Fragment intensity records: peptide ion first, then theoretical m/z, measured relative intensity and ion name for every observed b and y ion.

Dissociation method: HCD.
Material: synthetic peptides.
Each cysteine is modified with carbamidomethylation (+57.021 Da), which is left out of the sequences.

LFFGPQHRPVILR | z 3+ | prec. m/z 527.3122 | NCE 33
-----
175.119 : 13 = y1,
261.160 : 10 = b2,
288.203 : 1 = y2,
299.208 : 1 = y5++,
377.258 : 1 = y6++,
401.287 : 1 = y3,
445.788 : 3 = y7++,
509.817 : 1 = y8++,
558.343 : 11 = y9++,
586.854 : 42 = y10++,
597.408 : 6 = y5,
660.388 : 100 = y11++,
733.923 : 27 = y12++,
1292.726 : 1 = b11
-----

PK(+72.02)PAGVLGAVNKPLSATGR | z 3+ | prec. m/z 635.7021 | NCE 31
-----
175.119 : 81 = y1,
232.140 : 15 = y2,
298.176 : 88 = b2,
351.201 : 17 = y7++,
368.224 : 2 = b7++,
395.229 : 1 = b3,
396.734 : 16 = b8++,
404.225 : 5 = y4,
415.248 : 1 = y8++,
432.253 : 5 = b9++,
466.266 : 6 = b4,
472.270 : 10 = y9++,
481.787 : 1 = b10++,
491.257 : 11 = y5,
521.804 : 1 = y10++,
523.287 : 11 = b5,
585.833 : 9 = y12++,
604.341 : 10 = y6,
622.356 : 16 = b6,
642.375 : 18 = y13++,
701.394 : 85 = y7,
720.420 : 4 = y15++,
735.440 : 5 = b7,
755.939 : 12 = y16++,
792.461 : 7 = b8,
804.465 : 100 = y17++,
829.489 : 7 = y8,
863.499 : 25 = b9,
943.532 : 26 = y9,
962.567 : 3 = b10,
1042.600 : 7 = y10,
1076.610 : 2 = b11,
1113.637 : 6 = y11,
1170.659 : 13 = y12,
1283.743 : 12 = y13,
1382.811 : 1 = y14
-----

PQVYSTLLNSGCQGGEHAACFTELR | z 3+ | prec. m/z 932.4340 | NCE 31
-----
175.119 : 21 = y1,
209.126 : 1 = y3++,
226.119 : 100 = b2,
288.203 : 16 = y2,
325.187 : 57 = b3,
417.246 : 5 = y3,
488.250 : 13 = b4,
518.293 : 2 = y4,
552.766 : 7 = y9++,
575.282 : 4 = b5,
645.798 : 1 = y11++,
665.362 : 7 = y5,
674.309 : 6 = y12++,
738.338 : 3 = y13++,
789.414 : 3 = b7,
818.354 : 2 = y14++,
825.392 : 9 = y6,
846.865 : 8 = y15++,
890.380 : 35 = y16++,
896.429 : 17 = y7,
902.498 : 10 = b8,
914.918 : 4 = b17++,
947.402 : 13 = y17++,
967.467 : 7 = y8,
1003.944 : 14 = y18++,
1016.541 : 1 = b9,
1060.486 : 12 = y19++,
1065.970 : 1 = b20++,
1103.573 : 1 = b10,
1104.526 : 12 = y9,
1111.010 : 8 = y20++,
1154.526 : 9 = y21++,
1160.595 : 1 = b11,
1233.568 : 3 = y10,
1236.057 : 17 = y22++,
1254.550 : 4 = b23++,
1285.592 : 12 = y23++,
1290.590 : 2 = y11,
1347.611 : 7 = y12,
1349.621 : 2 = y24++,
1475.670 : 7 = y13,
1635.700 : 2 = y14,
1692.722 : 4 = y15,
1779.754 : 1 = y16,
1893.797 : 1 = y17
-----

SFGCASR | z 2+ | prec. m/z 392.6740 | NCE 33
-----
175.119 : 73 = y1,
235.108 : 100 = b2,
262.151 : 10 = y2,
275.624 : 6 = y5++,
452.160 : 10 = b4
-----

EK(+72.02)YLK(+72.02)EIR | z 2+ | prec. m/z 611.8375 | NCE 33
-----
175.119 : 54 = y1,
288.203 : 83 = y2,
330.166 : 20 = b2,
365.727 : 3 = y5++,
417.246 : 73 = y3,
493.229 : 7 = b3,
606.313 : 3 = b4,
617.362 : 54 = y4,
730.446 : 50 = y5,
893.509 : 100 = y6
-----